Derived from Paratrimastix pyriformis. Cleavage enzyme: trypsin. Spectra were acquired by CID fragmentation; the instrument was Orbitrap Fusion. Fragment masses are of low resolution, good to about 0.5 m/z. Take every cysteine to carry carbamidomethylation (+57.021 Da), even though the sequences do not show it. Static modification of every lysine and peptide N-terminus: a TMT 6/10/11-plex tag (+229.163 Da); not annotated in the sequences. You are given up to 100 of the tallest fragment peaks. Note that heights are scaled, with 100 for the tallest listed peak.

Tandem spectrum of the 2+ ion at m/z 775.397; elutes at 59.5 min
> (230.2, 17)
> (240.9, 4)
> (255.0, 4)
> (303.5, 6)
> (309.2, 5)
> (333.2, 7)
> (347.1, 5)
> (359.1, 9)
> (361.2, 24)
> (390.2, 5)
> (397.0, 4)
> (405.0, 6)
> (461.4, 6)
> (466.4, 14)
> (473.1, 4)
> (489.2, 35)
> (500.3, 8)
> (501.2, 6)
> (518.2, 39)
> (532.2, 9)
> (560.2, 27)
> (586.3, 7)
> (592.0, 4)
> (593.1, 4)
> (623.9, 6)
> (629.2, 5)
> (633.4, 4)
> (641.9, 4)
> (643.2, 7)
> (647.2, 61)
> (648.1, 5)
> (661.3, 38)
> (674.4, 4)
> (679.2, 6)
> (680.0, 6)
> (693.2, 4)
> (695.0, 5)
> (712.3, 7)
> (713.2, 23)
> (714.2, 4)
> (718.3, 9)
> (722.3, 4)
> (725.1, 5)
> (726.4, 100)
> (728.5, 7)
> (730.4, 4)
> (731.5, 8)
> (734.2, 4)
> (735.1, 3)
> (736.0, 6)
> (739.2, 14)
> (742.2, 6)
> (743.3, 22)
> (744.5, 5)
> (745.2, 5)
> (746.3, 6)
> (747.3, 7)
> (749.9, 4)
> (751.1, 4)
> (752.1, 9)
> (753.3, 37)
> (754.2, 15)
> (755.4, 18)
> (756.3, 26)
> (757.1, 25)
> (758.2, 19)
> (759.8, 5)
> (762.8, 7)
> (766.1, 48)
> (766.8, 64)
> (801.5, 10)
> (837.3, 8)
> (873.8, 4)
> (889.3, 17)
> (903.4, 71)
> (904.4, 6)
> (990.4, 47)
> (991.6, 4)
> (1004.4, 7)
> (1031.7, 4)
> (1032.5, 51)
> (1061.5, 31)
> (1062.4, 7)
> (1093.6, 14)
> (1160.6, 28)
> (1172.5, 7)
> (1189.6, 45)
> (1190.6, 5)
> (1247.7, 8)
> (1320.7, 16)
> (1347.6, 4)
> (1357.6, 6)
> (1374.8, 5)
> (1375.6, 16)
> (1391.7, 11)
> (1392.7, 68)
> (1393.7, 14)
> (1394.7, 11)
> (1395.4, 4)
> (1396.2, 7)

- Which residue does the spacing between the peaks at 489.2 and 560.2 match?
  The distance between the peaks is 71.0, which fits the residue mass of alanine (A), 71.0.

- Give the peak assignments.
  {"a1": 333.2, "b1": 361.2, "y3": 390.2, "b2": 489.2, "y4-H2O": 500.3, "y4": 518.2, "a3": 532.2, "b3": 560.2, "y5-H2O": 629.2, "a4": 633.4, "b4-H2O": 643.2, "y5": 647.2, "y5 isotope": 648.1, "b4": 661.3, "prec-H2O++": 766.8, "y7": 889.3, "b6": 903.4, "b6 isotope": 904.4, "y8": 990.4, "y8 isotope": 991.6, "a7": 1004.4, "b7": 1032.5, "y9": 1061.5, "y9 isotope": 1062.4, "b8": 1160.6, "y10-NH3": 1172.5, "y10": 1189.6, "y10 isotope": 1190.6, "a10": 1347.6, "b10-H2O": 1357.6, "b10": 1375.6}

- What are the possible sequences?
  1. MQATLEEQSQR 0.99

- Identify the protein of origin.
  WASH complex subunit CCDC53 (PAPYR_6348, A0ABQ8UI49), residues 967 to 977.

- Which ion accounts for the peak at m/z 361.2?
  It is b1 at m/z 361.2: the first residue (M), charge 1+.

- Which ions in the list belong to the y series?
  y3, y4, y5, y7, y8, y9 and y10.

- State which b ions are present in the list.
  b1, b2, b3, b4, b6, b7, b8 and b10.